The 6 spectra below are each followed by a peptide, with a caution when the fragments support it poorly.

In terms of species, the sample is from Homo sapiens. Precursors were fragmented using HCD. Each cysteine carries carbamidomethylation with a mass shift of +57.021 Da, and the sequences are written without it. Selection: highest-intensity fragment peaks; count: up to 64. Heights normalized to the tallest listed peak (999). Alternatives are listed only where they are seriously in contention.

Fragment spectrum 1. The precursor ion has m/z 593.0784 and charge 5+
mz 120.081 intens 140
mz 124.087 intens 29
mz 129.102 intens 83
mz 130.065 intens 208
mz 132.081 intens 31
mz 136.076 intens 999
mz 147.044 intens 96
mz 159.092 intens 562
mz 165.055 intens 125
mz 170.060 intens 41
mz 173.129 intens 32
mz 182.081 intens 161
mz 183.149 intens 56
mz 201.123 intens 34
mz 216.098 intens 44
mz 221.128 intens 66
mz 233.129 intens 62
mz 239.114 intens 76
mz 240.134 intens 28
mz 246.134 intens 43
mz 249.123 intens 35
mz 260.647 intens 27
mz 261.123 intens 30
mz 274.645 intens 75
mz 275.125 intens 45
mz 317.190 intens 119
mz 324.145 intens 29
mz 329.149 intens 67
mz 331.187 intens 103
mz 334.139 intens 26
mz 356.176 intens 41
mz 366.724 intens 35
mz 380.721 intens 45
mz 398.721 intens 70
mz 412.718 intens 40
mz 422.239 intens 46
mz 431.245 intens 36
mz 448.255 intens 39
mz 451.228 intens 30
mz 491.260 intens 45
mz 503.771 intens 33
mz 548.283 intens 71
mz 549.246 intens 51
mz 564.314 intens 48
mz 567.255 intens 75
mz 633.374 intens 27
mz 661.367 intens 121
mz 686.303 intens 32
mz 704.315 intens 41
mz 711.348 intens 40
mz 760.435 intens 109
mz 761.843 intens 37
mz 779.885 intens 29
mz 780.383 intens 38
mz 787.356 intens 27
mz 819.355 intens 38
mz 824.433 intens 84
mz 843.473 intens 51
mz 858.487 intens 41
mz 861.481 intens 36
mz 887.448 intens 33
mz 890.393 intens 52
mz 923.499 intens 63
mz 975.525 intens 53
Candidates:
- YPIEHGIITNWDDM[+15.9949]EKIWHHTFY (prob. 90%)
Elemental formula: C139H189N33O38S | Bonds covered: 9 of 22 | Order not shown by the fragments: Y1-P2, I3-I8, T9-W11, D13-I17, H20-T21
Peak labels:
mz 120.081 intens 140 immonium F
mz 124.087 intens 29 ?
mz 129.102 intens 83 ?
mz 130.065 intens 208 ?
mz 132.081 intens 31 ?
mz 136.076 intens 999 immonium Y
mz 147.044 intens 96 ?
mz 159.092 intens 562 immonium W
mz 165.055 intens 125 ?
mz 170.060 intens 41 ?
mz 173.129 intens 32 ?
mz 182.081 intens 161 y1
mz 183.149 intens 56 ?
mz 201.123 intens 34 ?
mz 216.098 intens 44 internal TN
mz 221.128 intens 66 internal TF-CO
mz 233.129 intens 62 a2
mz 239.114 intens 76 internal HT
mz 240.134 intens 28 ?
mz 246.134 intens 43 ?
mz 249.123 intens 35 internal TF
mz 260.647 intens 27 ?
mz 261.123 intens 30 b2
mz 274.645 intens 75 ?
mz 275.125 intens 45 y4-H2O++
mz 317.190 intens 119 ?
mz 324.145 intens 29 internal WH
mz 329.149 intens 67 y2
mz 331.187 intens 103 ?
mz 334.139 intens 26 ?
mz 356.176 intens 41 ?
mz 366.724 intens 35 ?
mz 380.721 intens 45 ?
mz 398.721 intens 70 ?
mz 412.718 intens 40 ?
mz 422.239 intens 46 ?
mz 431.245 intens 36 ?
mz 448.255 intens 39 ?
mz 451.228 intens 30 ?
mz 491.260 intens 45 ?
mz 503.771 intens 33 b9-H2O++
mz 548.283 intens 71 ?
mz 549.246 intens 51 y4-H2O
mz 564.314 intens 48 ?
mz 567.255 intens 75 y4
mz 633.374 intens 27 ?
mz 661.367 intens 121 ?
mz 686.303 intens 32 y5-H2O
mz 704.315 intens 41 y5
mz 711.348 intens 40 b12-H2O++
mz 760.435 intens 109 ?
mz 761.843 intens 37 y11++
mz 779.885 intens 29 ?
mz 780.383 intens 38 ?
mz 787.356 intens 27 y12-CH4SO++
mz 819.355 intens 38 y12++
mz 824.433 intens 84 ?
mz 843.473 intens 51 ?
mz 858.487 intens 41 ?
mz 861.481 intens 36 ?
mz 887.448 intens 33 ?
mz 890.393 intens 52 y6
mz 923.499 intens 63 b8
mz 975.525 intens 53 ?

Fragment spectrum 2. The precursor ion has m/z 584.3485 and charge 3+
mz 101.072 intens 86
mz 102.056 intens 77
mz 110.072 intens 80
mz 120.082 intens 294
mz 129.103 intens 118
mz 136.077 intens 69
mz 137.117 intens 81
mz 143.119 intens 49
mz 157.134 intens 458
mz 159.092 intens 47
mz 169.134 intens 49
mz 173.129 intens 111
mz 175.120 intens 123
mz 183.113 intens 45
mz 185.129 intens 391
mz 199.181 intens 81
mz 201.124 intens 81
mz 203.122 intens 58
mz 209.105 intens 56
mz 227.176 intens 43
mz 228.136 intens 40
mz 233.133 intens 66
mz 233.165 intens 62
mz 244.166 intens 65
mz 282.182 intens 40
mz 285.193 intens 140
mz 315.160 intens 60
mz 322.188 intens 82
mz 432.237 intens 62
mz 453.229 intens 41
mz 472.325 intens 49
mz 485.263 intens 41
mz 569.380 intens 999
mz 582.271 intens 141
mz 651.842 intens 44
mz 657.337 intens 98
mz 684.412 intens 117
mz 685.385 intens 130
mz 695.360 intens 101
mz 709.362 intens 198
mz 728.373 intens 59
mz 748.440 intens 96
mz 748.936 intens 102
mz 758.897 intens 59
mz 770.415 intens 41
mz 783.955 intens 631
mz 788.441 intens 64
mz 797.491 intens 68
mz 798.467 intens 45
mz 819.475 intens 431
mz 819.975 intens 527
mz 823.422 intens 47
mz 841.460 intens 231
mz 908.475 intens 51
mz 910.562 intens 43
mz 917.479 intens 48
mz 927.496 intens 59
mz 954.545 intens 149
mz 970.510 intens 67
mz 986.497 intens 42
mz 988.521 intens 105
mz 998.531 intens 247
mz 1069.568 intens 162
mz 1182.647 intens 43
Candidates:
- IAATNRVDILDPALLR (prob. 99%)
Elemental formula: C77H135N23O23 | Bonds covered: 9 of 15 | Species: Homo sapiens | Order not shown by the fragments: T4-D8, A13-L15
Peak labels:
mz 101.072 intens 86 ?
mz 102.056 intens 77 ?
mz 110.072 intens 80 ?
mz 120.082 intens 294 ?
mz 129.103 intens 118 ?
mz 136.077 intens 69 ?
mz 137.117 intens 81 ?
mz 143.119 intens 49 ?
mz 157.134 intens 458 a2
mz 159.092 intens 47 ?
mz 169.134 intens 49 ?
mz 173.129 intens 111 ?
mz 175.120 intens 123 y1
mz 183.113 intens 45 ?
mz 185.129 intens 391 b2
mz 199.181 intens 81 internal IL-CO
mz 201.124 intens 81 ?
mz 203.122 intens 58 ?
mz 209.105 intens 56 ?
mz 227.176 intens 43 internal IL
mz 228.136 intens 40 ?
mz 233.133 intens 66 ?
mz 233.165 intens 62 ?
mz 244.166 intens 65 ?
mz 282.182 intens 40 internal PAL
mz 285.193 intens 140 y5++
mz 315.160 intens 60 ?
mz 322.188 intens 82 ?
mz 432.237 intens 62 ?
mz 453.229 intens 41 ?
mz 472.325 intens 49 y4
mz 485.263 intens 41 ?
mz 569.380 intens 999 y5
mz 582.271 intens 141 ?
mz 651.842 intens 44 ?
mz 657.337 intens 98 ?
mz 684.412 intens 117 y6
mz 685.385 intens 130 ?
mz 695.360 intens 101 ?
mz 709.362 intens 198 ?
mz 728.373 intens 59 ?
mz 748.440 intens 96 y13++
mz 748.936 intens 102 y13++ isotope
mz 758.897 intens 59 ?
mz 770.415 intens 41 ?
mz 783.955 intens 631 y14++
mz 788.441 intens 64 ?
mz 797.491 intens 68 y7
mz 798.467 intens 45 ?
mz 819.475 intens 431 y15++
mz 819.975 intens 527 y15++ isotope
mz 823.422 intens 47 ?
mz 841.460 intens 231 b8
mz 908.475 intens 51 ?
mz 910.562 intens 43 y8
mz 917.479 intens 48 ?
mz 927.496 intens 59 ?
mz 954.545 intens 149 b9
mz 970.510 intens 67 ?
mz 986.497 intens 42 ?
mz 988.521 intens 105 ?
mz 998.531 intens 247 ?
mz 1069.568 intens 162 ?
mz 1182.647 intens 43 b11

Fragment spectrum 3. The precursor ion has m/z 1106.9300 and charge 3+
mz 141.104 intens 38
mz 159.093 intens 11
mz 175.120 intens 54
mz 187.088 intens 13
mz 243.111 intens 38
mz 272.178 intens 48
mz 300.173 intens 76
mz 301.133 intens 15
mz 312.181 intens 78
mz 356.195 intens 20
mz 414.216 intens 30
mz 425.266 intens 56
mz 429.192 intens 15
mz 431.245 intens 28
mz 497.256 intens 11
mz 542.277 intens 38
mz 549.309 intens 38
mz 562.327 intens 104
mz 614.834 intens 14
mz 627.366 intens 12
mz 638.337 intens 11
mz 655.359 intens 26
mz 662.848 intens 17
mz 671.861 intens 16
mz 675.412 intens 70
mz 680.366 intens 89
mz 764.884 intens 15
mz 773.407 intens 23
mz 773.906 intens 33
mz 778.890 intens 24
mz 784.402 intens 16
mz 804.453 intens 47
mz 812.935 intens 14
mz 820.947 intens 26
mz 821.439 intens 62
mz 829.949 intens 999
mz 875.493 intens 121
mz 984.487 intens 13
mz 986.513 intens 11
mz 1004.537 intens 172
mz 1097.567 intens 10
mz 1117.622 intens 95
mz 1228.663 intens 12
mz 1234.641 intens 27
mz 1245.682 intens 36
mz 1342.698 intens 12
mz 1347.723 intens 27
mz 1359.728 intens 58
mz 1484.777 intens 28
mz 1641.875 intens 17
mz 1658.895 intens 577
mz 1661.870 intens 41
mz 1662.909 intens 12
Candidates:
- IQLLGRDMKGPAHDKLWNQLEAEIHLHR (prob. 90%)
Elemental formula: C147H236N46O40S | Bonds covered: 13 of 27 | Species: Homo sapiens | Order not shown by the fragments: I1-K15
Peak labels:
mz 141.104 intens 38 ?
mz 159.093 intens 11 immonium W
mz 175.120 intens 54 y1
mz 187.088 intens 13 ?
mz 243.111 intens 38 internal NQ
mz 272.178 intens 48 internal LW-CO
mz 300.173 intens 76 internal LW
mz 301.133 intens 15 internal WN
mz 312.181 intens 78 y2
mz 356.195 intens 20 internal NQL
mz 414.216 intens 30 internal LWN
mz 425.266 intens 56 y3
mz 429.192 intens 15 internal WNQ
mz 431.245 intens 28 ?
mz 497.256 intens 11 ?
mz 542.277 intens 38 internal LWNQ
mz 549.309 intens 38 ?
mz 562.327 intens 104 y4
mz 614.834 intens 14 y10-NH3++
mz 627.366 intens 12 ?
mz 638.337 intens 11 ?
mz 655.359 intens 26 ?
mz 662.848 intens 17 ?
mz 671.861 intens 16 ?
mz 675.412 intens 70 y5
mz 680.366 intens 89 y11++
mz 764.884 intens 15 ?
mz 773.407 intens 23 y12++
mz 773.906 intens 33 y12++ isotope
mz 778.890 intens 24 ?
mz 784.402 intens 16 ?
mz 804.453 intens 47 y6
mz 812.935 intens 14 ?
mz 820.947 intens 26 y13-H2O++
mz 821.439 intens 62 y13-NH3++
mz 829.949 intens 999 y13++
mz 875.493 intens 121 y7
mz 984.487 intens 13 ?
mz 986.513 intens 11 ?
mz 1004.537 intens 172 y8
mz 1097.567 intens 10 ?
mz 1117.622 intens 95 y9
mz 1228.663 intens 12 y10-NH3
mz 1234.641 intens 27 ?
mz 1245.682 intens 36 y10
mz 1342.698 intens 12 y11-NH3
mz 1347.723 intens 27 ?
mz 1359.728 intens 58 y11
mz 1484.777 intens 28 ?
mz 1641.875 intens 17 y13-NH3
mz 1658.895 intens 577 y13
mz 1661.870 intens 41 ?
mz 1662.909 intens 12 ?

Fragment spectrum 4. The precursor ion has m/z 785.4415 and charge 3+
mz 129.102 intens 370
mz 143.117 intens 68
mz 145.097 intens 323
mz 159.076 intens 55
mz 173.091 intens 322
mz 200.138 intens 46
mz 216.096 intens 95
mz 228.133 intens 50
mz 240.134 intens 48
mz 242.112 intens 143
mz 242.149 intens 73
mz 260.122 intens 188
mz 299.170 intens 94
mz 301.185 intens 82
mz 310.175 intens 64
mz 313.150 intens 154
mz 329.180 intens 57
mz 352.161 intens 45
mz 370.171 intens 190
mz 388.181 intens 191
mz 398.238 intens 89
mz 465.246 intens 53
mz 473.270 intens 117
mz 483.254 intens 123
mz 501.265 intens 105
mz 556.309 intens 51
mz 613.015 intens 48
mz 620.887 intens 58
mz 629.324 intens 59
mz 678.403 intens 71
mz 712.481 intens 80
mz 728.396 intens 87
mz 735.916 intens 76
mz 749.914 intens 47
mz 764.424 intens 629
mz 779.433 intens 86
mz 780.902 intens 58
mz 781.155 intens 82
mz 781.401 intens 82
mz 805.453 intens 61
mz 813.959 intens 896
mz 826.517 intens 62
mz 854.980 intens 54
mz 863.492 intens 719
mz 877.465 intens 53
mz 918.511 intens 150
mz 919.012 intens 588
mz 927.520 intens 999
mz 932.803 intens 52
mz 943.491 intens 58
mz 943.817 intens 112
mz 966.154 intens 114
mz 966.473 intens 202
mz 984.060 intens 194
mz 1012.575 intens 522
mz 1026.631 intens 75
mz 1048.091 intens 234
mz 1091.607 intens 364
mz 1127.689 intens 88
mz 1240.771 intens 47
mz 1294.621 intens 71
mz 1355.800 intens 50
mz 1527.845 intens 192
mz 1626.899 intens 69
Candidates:
- TASAGIQVVGDDLTVTNPKRIAK (prob. 99%)
Elemental formula: C101H176N30O34 | Bonds covered: 15 of 22 | Species: Homo sapiens | Order not shown by the fragments: T1-A2, V15-T16, P18-K23
Peak labels:
mz 129.102 intens 370 y1-H2O
mz 143.117 intens 68 ?
mz 145.097 intens 323 a2
mz 159.076 intens 55 internal AS
mz 173.091 intens 322 b2
mz 200.138 intens 46 y2-H2O
mz 216.096 intens 95 internal TN
mz 228.133 intens 50 internal QV
mz 240.134 intens 48 ?
mz 242.112 intens 143 b3-H2O
mz 242.149 intens 73 internal IQ
mz 260.122 intens 188 b3
mz 299.170 intens 94 internal GIQ
mz 301.185 intens 82 ?
mz 310.175 intens 64 ?
mz 313.150 intens 154 b4-H2O
mz 329.180 intens 57 internal SAGI
mz 352.161 intens 45 ?
mz 370.171 intens 190 b5-H2O
mz 388.181 intens 191 b5
mz 398.238 intens 89 internal GIQV
mz 465.246 intens 53 ?
mz 473.270 intens 117 a6
mz 483.254 intens 123 b6-H2O
mz 501.265 intens 105 b6
mz 556.309 intens 51 ?
mz 613.015 intens 48 ?
mz 620.887 intens 58 y11++
mz 629.324 intens 59 b7
mz 678.403 intens 71 y12++
mz 712.481 intens 80 y6
mz 728.396 intens 87 b8
mz 735.916 intens 76 y13++
mz 749.914 intens 47 ?
mz 764.424 intens 629 y14++
mz 779.433 intens 86 precursor-H2O+++
mz 780.902 intens 58 ?
mz 781.155 intens 82 ?
mz 781.401 intens 82 ?
mz 805.453 intens 61 y15-NH3++
mz 813.959 intens 896 y15++
mz 826.517 intens 62 y7
mz 854.980 intens 54 y16-NH3++
mz 863.492 intens 719 y16++
mz 877.465 intens 53 ?
mz 918.511 intens 150 y17-H2O++
mz 919.012 intens 588 y17-NH3++
mz 927.520 intens 999 y17++
mz 932.803 intens 52 ?
mz 943.491 intens 58 ?
mz 943.817 intens 112 ?
mz 966.154 intens 114 ?
mz 966.473 intens 202 ?
mz 984.060 intens 194 y18++
mz 1012.575 intens 522 y19++
mz 1026.631 intens 75 y9
mz 1048.091 intens 234 y20++
mz 1091.607 intens 364 y21++
mz 1127.689 intens 88 y10
mz 1240.771 intens 47 y11
mz 1294.621 intens 71 ?
mz 1355.800 intens 50 y12
mz 1527.845 intens 192 y14
mz 1626.899 intens 69 y15

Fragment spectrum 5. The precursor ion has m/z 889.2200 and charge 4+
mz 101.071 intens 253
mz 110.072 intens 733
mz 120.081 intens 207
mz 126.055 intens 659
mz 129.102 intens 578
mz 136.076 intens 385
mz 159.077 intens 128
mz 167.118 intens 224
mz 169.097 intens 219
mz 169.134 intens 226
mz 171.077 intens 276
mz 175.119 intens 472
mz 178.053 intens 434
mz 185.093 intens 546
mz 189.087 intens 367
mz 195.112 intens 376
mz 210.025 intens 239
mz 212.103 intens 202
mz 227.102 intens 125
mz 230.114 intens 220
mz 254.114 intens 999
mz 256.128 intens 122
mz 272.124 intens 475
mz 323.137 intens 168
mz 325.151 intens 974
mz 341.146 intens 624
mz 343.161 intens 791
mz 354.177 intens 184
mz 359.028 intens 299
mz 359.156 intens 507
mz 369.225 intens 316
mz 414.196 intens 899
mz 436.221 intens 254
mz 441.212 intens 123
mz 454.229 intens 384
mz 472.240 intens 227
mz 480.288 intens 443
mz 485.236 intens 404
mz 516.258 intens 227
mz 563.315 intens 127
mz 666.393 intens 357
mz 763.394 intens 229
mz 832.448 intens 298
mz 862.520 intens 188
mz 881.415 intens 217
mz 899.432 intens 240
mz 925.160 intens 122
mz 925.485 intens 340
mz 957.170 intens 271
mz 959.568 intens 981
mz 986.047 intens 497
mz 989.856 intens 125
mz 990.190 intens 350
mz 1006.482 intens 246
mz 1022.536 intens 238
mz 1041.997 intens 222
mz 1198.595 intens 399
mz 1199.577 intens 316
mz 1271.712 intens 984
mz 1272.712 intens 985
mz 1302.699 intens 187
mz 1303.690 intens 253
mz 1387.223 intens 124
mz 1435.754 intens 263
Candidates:
- STTSLPPPPPSHPASQPPLPASHPSQPPVPSLPPR at M+1 (prob. 65%)
- STTSLPPPPPSHPASQ[+0.9840]PPLPASHPSQPPVPSLPPR (prob. 25%)
Species: Homo sapiens
Peak labels (best match):
mz 101.071 intens 253 immonium Q
mz 110.072 intens 733 immonium H
mz 120.081 intens 207 ?
mz 126.055 intens 659 ?
mz 129.102 intens 578 ?
mz 136.076 intens 385 ?
mz 159.077 intens 128 ?
mz 167.118 intens 224 ?
mz 169.097 intens 219 ?
mz 169.134 intens 226 ?
mz 171.077 intens 276 b2-H2O
mz 175.119 intens 472 y1
mz 178.053 intens 434 ?
mz 185.093 intens 546 ?
mz 189.087 intens 367 b2
mz 195.112 intens 376 ?
mz 210.025 intens 239 ?
mz 212.103 intens 202 ?
mz 227.102 intens 125 ?
mz 230.114 intens 220 ?
mz 254.114 intens 999 ?
mz 256.128 intens 122 internal PAS
mz 272.124 intens 475 b3-H2O
mz 323.137 intens 168 ?
mz 325.151 intens 974 ?
mz 341.146 intens 624 ?
mz 343.161 intens 791 ?
mz 354.177 intens 184 ?
mz 359.028 intens 299 ?
mz 359.156 intens 507 b4-H2O
mz 369.225 intens 316 y3
mz 414.196 intens 899 ?
mz 436.221 intens 254 ?
mz 441.212 intens 123 ?
mz 454.229 intens 384 ?
mz 472.240 intens 227 b5-H2O
mz 480.288 intens 443 y9++
mz 485.236 intens 404 ?
mz 516.258 intens 227 internal PPPSH
mz 563.315 intens 127 internal PPLPAS
mz 666.393 intens 357 y6
mz 763.394 intens 229 b8-H2O
mz 832.448 intens 298 y16++
mz 862.520 intens 188 y8
mz 881.415 intens 217 ?
mz 899.432 intens 240 ?
mz 925.160 intens 122 ?
mz 925.485 intens 340 ?
mz 957.170 intens 271 y28+++
mz 959.568 intens 981 y9
mz 986.047 intens 497 y19++
mz 989.856 intens 125 ?
mz 990.190 intens 350 ?
mz 1006.482 intens 246 ?
mz 1022.536 intens 238 ?
mz 1041.997 intens 222 ?
mz 1198.595 intens 399 ?
mz 1199.577 intens 316 ?
mz 1271.712 intens 984 y12
mz 1272.712 intens 985 y12 isotope
mz 1302.699 intens 187 ?
mz 1303.690 intens 253 ?
mz 1387.223 intens 124 ?
mz 1435.754 intens 263 ?

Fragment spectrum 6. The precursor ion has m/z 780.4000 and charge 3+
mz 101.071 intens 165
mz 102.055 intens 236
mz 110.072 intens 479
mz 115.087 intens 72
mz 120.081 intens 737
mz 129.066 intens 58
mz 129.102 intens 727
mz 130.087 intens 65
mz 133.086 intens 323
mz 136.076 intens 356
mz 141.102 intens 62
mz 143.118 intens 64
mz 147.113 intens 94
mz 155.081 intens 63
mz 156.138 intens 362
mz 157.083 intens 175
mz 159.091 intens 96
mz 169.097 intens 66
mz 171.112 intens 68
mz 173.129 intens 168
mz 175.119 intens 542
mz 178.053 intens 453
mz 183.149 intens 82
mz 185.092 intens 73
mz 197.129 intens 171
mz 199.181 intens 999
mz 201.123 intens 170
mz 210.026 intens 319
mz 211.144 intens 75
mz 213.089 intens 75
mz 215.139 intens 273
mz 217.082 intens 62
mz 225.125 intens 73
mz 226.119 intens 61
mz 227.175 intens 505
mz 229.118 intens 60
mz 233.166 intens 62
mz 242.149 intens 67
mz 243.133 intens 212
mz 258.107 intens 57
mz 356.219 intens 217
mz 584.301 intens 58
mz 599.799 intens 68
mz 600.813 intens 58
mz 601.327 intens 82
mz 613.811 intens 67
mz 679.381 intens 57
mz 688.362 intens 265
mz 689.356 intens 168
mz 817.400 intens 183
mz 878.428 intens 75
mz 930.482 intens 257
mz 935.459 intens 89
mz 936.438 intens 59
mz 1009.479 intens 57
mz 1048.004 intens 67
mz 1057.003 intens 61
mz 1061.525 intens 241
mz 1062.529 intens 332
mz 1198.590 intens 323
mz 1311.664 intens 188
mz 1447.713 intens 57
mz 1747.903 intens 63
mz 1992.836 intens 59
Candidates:
- LLEIDN[+0.9840]SELLHMLESPESLR (prob. 98%)
Elemental formula: C101H167N25O36S | Bonds covered: 11 of 19 | Order not shown by the fragments: I4-D5, N6-L9, P16-L19
Peak labels:
mz 101.071 intens 165 ?
mz 102.055 intens 236 immonium E
mz 110.072 intens 479 immonium H
mz 115.087 intens 72 ?
mz 120.081 intens 737 ?
mz 129.066 intens 58 ?
mz 129.102 intens 727 ?
mz 130.087 intens 65 ?
mz 133.086 intens 323 ?
mz 136.076 intens 356 ?
mz 141.102 intens 62 ?
mz 143.118 intens 64 ?
mz 147.113 intens 94 ?
mz 155.081 intens 63 ?
mz 156.138 intens 362 ?
mz 157.083 intens 175 ?
mz 159.091 intens 96 ?
mz 169.097 intens 66 ?
mz 171.112 intens 68 ?
mz 173.129 intens 168 ?
mz 175.119 intens 542 y1
mz 178.053 intens 453 ?
mz 183.149 intens 82 ?
mz 185.092 intens 73 ?
mz 197.129 intens 171 ?
mz 199.181 intens 999 a2
mz 201.123 intens 170 ?
mz 210.026 intens 319 ?
mz 211.144 intens 75 ?
mz 213.089 intens 75 ?
mz 215.139 intens 273 ?
mz 217.082 intens 62 ?
mz 225.125 intens 73 ?
mz 226.119 intens 61 ?
mz 227.175 intens 505 b2
mz 229.118 intens 60 ?
mz 233.166 intens 62 ?
mz 242.149 intens 67 ?
mz 243.133 intens 212 ?
mz 258.107 intens 57 ?
mz 356.219 intens 217 b3
mz 584.301 intens 58 y5-NH3
mz 599.799 intens 68 y10++
mz 600.813 intens 58 ?
mz 601.327 intens 82 y5
mz 613.811 intens 67 ?
mz 679.381 intens 57 ?
mz 688.362 intens 265 y6
mz 689.356 intens 168 ?
mz 817.400 intens 183 y7
mz 878.428 intens 75 y15++
mz 930.482 intens 257 y8
mz 935.459 intens 89 ?
mz 936.438 intens 59 ?
mz 1009.479 intens 57 ?
mz 1048.004 intens 67 y18-H2O++
mz 1057.003 intens 61 y18++
mz 1061.525 intens 241 y9
mz 1062.529 intens 332 ?
mz 1198.590 intens 323 y10
mz 1311.664 intens 188 y11
mz 1447.713 intens 57 ?
mz 1747.903 intens 63 ?
mz 1992.836 intens 59 ?